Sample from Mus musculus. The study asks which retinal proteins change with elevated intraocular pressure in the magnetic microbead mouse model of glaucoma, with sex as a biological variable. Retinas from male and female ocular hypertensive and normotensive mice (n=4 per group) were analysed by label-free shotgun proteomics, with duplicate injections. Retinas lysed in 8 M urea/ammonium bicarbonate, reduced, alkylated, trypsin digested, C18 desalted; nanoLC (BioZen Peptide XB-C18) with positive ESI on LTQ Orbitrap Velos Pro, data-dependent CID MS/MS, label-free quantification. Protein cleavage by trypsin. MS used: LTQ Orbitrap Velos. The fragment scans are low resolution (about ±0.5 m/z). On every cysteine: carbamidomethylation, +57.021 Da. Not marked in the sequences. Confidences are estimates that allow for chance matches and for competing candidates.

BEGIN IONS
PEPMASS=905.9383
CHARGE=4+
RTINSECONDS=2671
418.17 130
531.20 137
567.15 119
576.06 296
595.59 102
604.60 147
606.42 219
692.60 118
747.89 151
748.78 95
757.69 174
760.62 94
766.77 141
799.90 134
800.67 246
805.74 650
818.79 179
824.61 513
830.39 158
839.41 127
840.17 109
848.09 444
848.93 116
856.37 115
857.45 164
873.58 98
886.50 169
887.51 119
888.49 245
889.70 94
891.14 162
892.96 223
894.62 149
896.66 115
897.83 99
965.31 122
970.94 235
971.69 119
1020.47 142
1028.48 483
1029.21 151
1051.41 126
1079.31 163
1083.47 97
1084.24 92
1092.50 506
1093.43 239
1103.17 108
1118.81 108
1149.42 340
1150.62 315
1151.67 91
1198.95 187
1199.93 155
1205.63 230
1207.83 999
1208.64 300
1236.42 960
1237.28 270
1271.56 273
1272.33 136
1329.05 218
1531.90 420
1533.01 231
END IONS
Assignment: HTGPGILSMANAGPNTNGSQFFICTAKTEWLDGK - probable, 90%
Monoisotopic mass: 3619.7188 Da
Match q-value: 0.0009
Protein match: Peptidyl-prolyl cis-trans isomerase A (Ppia, P17742)
Residues: 92-125
Species: Mus musculus
Precursor neutral mass: 3619.724 Da
Residues whose order the peaks leave open: H1-I6, L7-M9, P14-T16, N17-K34
Peaks accounted for: 1207.83: y21^2; 805.74: y21^3; 1236.42: y22^2 +G; 824.61: y22^3; 1271.56: y23^2 +A; 1329.05: y24^2 +N; 1020.47: y28^3; 894.62: b9; 576.06: b12^2 +ANA; 604.60: b13^2 +G; 760.62: b16^2 +PNT; 830.39: y7-18; 848.09: y23^3 or y7